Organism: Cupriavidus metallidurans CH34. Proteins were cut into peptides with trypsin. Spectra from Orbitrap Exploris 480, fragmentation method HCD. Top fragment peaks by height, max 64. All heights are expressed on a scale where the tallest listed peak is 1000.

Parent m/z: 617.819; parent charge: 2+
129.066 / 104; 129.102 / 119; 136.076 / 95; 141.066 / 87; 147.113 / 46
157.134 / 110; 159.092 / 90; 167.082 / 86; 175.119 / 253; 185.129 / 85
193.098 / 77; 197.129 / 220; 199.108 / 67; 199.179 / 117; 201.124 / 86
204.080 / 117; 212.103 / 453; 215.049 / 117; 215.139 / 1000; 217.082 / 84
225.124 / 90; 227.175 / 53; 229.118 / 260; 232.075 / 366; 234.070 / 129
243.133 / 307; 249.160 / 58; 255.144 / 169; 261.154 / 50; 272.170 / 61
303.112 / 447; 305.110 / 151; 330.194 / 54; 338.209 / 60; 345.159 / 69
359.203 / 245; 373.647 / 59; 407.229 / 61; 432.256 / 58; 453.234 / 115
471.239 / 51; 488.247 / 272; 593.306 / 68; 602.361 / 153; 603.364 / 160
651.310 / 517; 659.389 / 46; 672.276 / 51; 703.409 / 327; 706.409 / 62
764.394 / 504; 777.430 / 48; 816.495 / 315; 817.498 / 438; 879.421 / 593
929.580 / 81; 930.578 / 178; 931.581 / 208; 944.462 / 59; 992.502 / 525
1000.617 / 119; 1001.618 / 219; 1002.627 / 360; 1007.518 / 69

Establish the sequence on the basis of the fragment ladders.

Precursor record: m/z 617.819 | charge 2+ | neutral mass 1233.623 Da.

y series | from C-terminus | start H2O + H+ (19.018):
y1 175.119: +156.101 = R
y2 272.170: +97.051 = P
y3 359.203: +87.033 = S
y4 488.247: +129.044 = E
y5 651.310: +163.063 = Y
y6 764.394: +113.084 = L/I
y7 879.421: +115.027 = D
y8 992.502: +113.081 = L/I
Remaining mass between the last y ion and MH+: 242.13 = a gap (could be E + L/I, or K + N, in either order)

b series, read from the N-terminus, beginning at a proton (1.007):
b2 243.133: +242.126 = a gap (could be E + L/I, or K + N, in either order)
b4 471.239: +228.106 = a gap (could be D + L/I, or E + V, or M + P, in either order)

These singly charged ions give only part of the sequence: [242.126]LDLYESPR. Read L as L or I.

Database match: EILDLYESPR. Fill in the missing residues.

242.126 = EI (calculated 242.127)
Its calculated mass is 1233.624 Da, and the precursor gives 1233.623.

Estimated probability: 99%
Assignments: imm Y (136.08) | y1 (175.12) | int IL-CO (199.18) | int LD-CO (201.12) | a2 (215.14) | int ES (217.08) | b2-H2O (225.12) | int IL (227.18) | int LD (229.12) | b2 (243.13) | y2-NH3 (255.14) | y2 (272.17) | b3-H2O (338.21) | y3 (359.20) | b4-H2O (453.23) | b4 (471.24) | y4 (488.25) | y5 (651.31) | y6 (764.39) | y7 (879.42) | y8 (992.50)
Likely interfering peptide: AC(+57.02)AILTGIGTVR (2+), giving b2 (232.08) | b3 (303.11) | y4 (432.26) | y6 (602.36) | y7 (703.41) | y8 (816.50) | y9 (929.58) | y10 (1000.62)